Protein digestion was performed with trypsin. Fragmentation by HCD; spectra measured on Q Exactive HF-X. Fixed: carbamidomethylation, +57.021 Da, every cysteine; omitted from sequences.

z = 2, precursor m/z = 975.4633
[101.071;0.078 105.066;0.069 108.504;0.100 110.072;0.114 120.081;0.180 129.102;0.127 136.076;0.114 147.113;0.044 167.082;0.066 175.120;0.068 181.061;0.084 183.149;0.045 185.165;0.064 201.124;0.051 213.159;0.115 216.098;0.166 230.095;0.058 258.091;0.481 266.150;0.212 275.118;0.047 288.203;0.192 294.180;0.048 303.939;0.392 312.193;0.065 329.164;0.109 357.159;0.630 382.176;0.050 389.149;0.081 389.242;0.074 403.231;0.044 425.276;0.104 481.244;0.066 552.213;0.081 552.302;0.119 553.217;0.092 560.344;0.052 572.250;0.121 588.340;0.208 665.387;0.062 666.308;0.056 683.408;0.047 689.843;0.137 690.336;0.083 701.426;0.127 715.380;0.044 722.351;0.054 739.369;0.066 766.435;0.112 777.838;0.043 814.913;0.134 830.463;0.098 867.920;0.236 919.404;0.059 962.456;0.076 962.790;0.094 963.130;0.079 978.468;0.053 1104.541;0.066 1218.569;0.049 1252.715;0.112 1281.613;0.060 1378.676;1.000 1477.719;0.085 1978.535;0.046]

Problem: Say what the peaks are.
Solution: immonium Q = 101.071, immonium F = 120.081, y1 = 175.120, b2 = 216.098, y2 = 288.203, PCV internal = 357.159, y3 = 403.231, b5 = 572.250, y12 2+ = 689.843, y6 = 722.351, y13 2+ = 739.369, y15 2+ = 867.920, y8 = 978.468, y11 = 1281.613, y12 = 1378.676

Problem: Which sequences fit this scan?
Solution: SQPCVPGFVQQGFDDLR (prob. 99%)

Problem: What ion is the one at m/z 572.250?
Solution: m/z 572.250: b5, the first 5 residues (SQPCV), charge 1+.

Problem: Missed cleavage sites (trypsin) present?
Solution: Zero missed sites.